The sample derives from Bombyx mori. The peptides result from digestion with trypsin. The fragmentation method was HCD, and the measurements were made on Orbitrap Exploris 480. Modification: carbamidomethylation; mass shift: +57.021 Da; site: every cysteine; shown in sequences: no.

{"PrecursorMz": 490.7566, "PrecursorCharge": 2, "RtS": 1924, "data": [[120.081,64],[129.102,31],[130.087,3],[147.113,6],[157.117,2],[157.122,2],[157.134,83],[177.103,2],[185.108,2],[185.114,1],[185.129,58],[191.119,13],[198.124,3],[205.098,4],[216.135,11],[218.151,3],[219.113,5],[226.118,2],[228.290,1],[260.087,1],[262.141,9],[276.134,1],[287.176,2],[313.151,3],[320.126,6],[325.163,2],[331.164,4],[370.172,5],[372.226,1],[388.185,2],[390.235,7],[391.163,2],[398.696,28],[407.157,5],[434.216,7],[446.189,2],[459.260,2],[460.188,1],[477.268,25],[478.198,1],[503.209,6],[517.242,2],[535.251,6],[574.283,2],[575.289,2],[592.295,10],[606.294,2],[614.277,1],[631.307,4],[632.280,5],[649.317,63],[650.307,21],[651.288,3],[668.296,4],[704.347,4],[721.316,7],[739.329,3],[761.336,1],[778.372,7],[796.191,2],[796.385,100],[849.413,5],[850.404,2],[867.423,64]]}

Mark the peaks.
imm(F) = 120.081; y1-H2O = 129.102; y1-NH3 = 130.087; y1 = 147.113; a2 = 157.134; internal FG-CO = 177.103; b2 = 185.129; internal AF-CO = 191.119; internal SK-H2O = 198.124; internal FG = 205.098; internal SK = 216.135; internal AF = 219.113; internal GDS = 260.087; y2 = 262.141; internal AFG = 276.134; internal DSK-H2O = 313.151; internal FGD = 320.126; y6++ = 325.163; internal DSK = 331.164; y3-H2O = 372.226; internal GDSK = 388.185; y3 = 390.235; internal AFGD = 391.163; y7++ = 398.696; internal FGDS = 407.157; y8++ = 434.216; internal DSKD = 446.189; y4-H2O = 459.260; y4 = 477.268; y5-H2O = 574.283; y5 = 592.295; y6-H2O = 631.307; y6 = 649.317; y7-H2O = 778.372; y7 = 796.385; y8-H2O = 849.413; y8-NH3 = 850.404; y8 = 867.423

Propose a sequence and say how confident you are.
IAFGDSKDK
Match confidence: firm, 99%